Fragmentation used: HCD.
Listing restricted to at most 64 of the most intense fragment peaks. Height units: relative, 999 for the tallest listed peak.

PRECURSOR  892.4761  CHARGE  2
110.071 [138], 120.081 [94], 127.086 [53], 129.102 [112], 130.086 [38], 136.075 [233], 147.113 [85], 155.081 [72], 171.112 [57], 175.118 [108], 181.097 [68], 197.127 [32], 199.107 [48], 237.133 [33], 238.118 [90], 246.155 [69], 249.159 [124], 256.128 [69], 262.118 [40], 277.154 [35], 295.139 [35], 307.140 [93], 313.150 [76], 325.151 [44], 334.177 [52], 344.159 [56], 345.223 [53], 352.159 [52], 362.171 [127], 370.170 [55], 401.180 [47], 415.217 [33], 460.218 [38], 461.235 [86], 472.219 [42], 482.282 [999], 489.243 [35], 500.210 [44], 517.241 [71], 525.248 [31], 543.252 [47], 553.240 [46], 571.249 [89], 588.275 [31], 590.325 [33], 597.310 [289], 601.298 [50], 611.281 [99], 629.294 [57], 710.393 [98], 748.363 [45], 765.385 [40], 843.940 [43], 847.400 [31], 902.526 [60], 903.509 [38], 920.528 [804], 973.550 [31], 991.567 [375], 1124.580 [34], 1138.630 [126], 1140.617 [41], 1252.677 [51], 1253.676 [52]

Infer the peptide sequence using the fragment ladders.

The precursor is at m/z 892.4761, its charge is 2+, and its neutral mass is 1782.938 Da.

In the y series, reading runs from the C-terminus and begins at water plus a proton (19.018):
y1 175.118: +156.100 = R
y2 246.155: +71.037 = A
y3 345.223: +99.068 = V
y4 482.282: +137.059 = H
y5 597.310: +115.028 = maybe D
y6 710.393: +113.083 = L/I
y8 920.528: +210.135 = perhaps L/I + P (order unknown)
y9 991.567: +71.039 = A
y10 1138.630: +147.063 = F
y11 1252.677: +114.047 = N
What is left from the last y ion to MH+: 531.27 = residues not identified by this step

Start at 1.007 (a proton) and follow the b series from the N-terminus:
b2 277.154: +276.147 = perhaps L/I + Y (order unknown)
b3 334.177: +57.023 = G

Joining the ladders at b 334.177 and y 1252.677: 198.10 = perhaps P + T (order unknown)

Combined: [gap 276.147]G[gap 198.10]NFA[gap 210.135]L[gap 115.028]HVAR. These steps give only the mass of each gap. Leu and Ile weigh the same, so both are written L.

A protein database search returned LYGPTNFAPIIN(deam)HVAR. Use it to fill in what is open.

Gap 276.147 -> LY (276.147)
Gap 198.10 -> PT (198.100)
Gap 210.135 -> PI (210.137)
Gap 115.028 -> N(deam) (115.027)
Total: 1782.942 Da calculated, 1782.938 Da from the precursor.

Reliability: 99%
Ion assignments: 175.12 y1 | 246.16 y2 | 345.22 y3 | 482.28 y4 | 597.31 y5 | 710.39 y6 | 920.53 y8 | 991.57 y9 | 1138.63 y10 | 1252.68 y11 | 277.15 b2 | 334.18 b3 | 903.51 y8-NH3 | 629.29 b6-NH3 | 847.40 b8-NH3 | 249.16 a2 | 127.09 internal GP-CO | 155.08 internal GP | 171.11 internal VA | 181.10 internal PT-H2O | 199.11 internal PT | 237.13 internal HV | 238.12 internal GPT-H2O | 256.13 internal GPT | 262.12 internal NF | 295.14 internal PTN-H2O | 313.15 internal PTN | 352.16 internal N(deam)HV | 370.17 internal GPTN | 460.22 internal PTNF | 110.07 H immonium | 120.08 F immonium | 136.08 Y immonium | 1253.68 y11 13C